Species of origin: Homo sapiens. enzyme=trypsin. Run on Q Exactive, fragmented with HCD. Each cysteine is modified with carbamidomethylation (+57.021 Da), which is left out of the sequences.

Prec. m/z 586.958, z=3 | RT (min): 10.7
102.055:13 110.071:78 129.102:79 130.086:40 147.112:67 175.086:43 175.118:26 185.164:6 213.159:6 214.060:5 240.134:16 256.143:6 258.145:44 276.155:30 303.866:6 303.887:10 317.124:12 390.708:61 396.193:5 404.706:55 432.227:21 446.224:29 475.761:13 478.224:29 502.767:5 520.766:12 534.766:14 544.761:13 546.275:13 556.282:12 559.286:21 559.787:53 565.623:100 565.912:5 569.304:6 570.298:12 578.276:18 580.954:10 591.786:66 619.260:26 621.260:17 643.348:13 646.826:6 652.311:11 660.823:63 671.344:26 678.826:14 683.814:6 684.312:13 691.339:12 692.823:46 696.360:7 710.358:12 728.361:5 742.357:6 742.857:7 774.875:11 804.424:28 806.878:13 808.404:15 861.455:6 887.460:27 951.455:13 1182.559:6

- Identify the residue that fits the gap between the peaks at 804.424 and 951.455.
  The spacing comes out at 147.031. That corresponds to methionine (M) with oxidation, residue mass 147.035.

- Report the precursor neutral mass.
  That works out to 1757.852 Da: (m/z − 1.00728) × 3.

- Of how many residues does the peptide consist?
  Residue count: 13.

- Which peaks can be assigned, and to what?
  147.11: y1 +K | 276.16: y2 +E | 691.34: y5 +NW[+15.9949]V | 804.42: y6 +I | 951.46: y7 +M[+15.9949] | 544.76: y8++ +H | 671.34: b5 | 808.40: b6 +H | 404.71: b6++ | 478.22: b7++ +M[+15.9949] | 534.77: b8++ +I | 1182.56: b9 +N | 591.79: b9++ | 692.82: b10++ +W[+15.9949] | 742.36: b11++ +V | 806.88: b12++ +E | 129.10: y1-H2O | 130.09: y1-NH3 | 258.15: y2-H2O | 559.29: y4-H2O | 887.46: y7-CH4SO | 396.19: b6-NH3++ | 683.81: b10-H2O++ | 684.31: b10-NH3++ | 643.35: a5 | 565.62: prec-CH4SO+++ | 580.95: prec-H2O+++ | 317.12: internal-NW[+15.9949] | 102.06: immonium E | 110.07: immonium H | 742.86: b11++ iso1

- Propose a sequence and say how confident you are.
  RKEQEHM[+15.9949]INW[+15.9949]VEK
Confidence: highly likely
Other possibilities: nothing close

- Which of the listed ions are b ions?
  b5, b6, b7, b8, b9, b10, b11 and b12.

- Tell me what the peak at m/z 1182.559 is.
  m/z 1182.559 is identified as b9, representing the first 9 residues (RKEQEHMIN), charge 1+.

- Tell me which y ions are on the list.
  y1, y2, y5, y6, y7 and y8.

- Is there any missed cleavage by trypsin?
  2 altogether: after R1 and K2.